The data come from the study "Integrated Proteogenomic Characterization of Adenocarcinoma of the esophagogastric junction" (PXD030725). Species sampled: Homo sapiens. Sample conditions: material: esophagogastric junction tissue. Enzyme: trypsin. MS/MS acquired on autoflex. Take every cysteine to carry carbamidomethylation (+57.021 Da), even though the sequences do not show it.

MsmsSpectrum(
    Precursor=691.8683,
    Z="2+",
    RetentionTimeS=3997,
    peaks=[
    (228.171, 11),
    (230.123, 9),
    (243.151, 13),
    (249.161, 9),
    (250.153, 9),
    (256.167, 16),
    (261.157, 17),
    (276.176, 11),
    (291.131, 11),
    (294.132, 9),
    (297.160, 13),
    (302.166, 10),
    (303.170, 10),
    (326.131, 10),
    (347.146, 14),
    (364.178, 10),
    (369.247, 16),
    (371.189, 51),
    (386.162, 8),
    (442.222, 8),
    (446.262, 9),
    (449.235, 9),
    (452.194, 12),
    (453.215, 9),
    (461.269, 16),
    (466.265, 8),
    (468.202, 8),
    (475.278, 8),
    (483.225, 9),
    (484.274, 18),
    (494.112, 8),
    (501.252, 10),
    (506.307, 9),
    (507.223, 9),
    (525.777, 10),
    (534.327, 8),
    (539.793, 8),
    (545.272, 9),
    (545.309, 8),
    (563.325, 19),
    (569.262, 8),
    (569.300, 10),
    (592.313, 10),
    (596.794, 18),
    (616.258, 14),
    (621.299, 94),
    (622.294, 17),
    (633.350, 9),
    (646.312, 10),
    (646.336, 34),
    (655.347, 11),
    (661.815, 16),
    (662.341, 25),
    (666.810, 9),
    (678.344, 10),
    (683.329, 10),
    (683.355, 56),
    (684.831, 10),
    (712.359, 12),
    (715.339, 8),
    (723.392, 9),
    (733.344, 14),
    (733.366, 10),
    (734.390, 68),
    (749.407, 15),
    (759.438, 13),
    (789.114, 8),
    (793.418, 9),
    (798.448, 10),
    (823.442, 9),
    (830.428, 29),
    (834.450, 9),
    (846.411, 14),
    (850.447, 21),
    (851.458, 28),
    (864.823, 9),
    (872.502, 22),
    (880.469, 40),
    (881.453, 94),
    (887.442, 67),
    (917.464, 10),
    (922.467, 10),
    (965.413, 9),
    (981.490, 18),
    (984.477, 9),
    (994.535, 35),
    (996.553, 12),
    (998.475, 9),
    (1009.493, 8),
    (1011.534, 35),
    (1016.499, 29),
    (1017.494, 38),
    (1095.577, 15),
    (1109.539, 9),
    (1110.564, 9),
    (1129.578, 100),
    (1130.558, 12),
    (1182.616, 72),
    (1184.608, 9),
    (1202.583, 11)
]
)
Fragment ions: 461.27 y5; 621.30 y6 +C; 734.39 y7 +L; 881.45 y8 +F; 994.54 y9 +L; 1095.58 y10 +T; 1182.62 y11 +S; 922.47 b8; 371.19 b4-H2O; 484.27 b5-H2O; 683.36 precursor-NH3(2+); 449.24 internal STLF
Plausible peptides:
1. SISTLFLCGGLSK 99%
Mods: only the fixed ones; Theoretical neutral mass: 1381.7275 Da; Error: -4.0 ppm; Backbone bonds with an ion: 7 of 12; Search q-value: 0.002; Protein: FGGY carbohydrate kinase domain-containing protein (FGGY, Q96C11); Protein positions: 448-460; Residues the ladder does not order: S1-I2, G9-K13